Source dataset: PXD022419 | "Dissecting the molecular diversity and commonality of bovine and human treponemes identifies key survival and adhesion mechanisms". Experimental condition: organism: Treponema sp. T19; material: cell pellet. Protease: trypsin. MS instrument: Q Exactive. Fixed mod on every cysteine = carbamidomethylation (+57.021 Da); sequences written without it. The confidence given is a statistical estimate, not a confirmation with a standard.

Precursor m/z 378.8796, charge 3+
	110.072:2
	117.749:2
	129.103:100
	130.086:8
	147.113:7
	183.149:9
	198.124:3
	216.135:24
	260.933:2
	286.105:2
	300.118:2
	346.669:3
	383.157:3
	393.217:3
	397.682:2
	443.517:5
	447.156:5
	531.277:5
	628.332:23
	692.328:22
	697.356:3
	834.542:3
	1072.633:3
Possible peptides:
  KVSKPSDM[Oxidation]VK (fairly high)
PTMs: oxidation on M8; Formula: C48H87N13O16S; Precursor error: +4.9 ppm; Share of listed intensity explained: 71%; Bond coverage: 3 of 9; Protein match: Cytidylate kinase (cmk, A0AA87NSD3); Measured neutral mass: 1133.617 Da; Residues the ladder does not order: K1-K4, P5-D7, M8-V9
Identified fragments: 129.10 = y1-H2O; 130.09 = y1-NH3; 147.11 = y1; 346.67 = y6 2+; 393.22 = y3; 531.28 = y5-CH4SO; 628.33 = y6-CH4SO; 692.33 = y6